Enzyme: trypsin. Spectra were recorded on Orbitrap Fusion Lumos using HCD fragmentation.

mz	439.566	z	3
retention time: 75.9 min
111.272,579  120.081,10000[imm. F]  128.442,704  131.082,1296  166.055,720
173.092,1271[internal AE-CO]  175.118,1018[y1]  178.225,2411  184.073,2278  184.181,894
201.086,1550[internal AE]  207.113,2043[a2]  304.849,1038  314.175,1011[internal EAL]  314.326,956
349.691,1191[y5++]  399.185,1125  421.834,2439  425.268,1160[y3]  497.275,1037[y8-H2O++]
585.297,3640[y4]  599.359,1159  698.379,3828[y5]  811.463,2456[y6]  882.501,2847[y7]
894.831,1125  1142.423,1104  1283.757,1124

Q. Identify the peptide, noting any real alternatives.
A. {"FSAEALLC[Carbamidomethyl]HLR": "99%"}

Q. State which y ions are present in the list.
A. y1, y3, y4, y5, y6 and y7.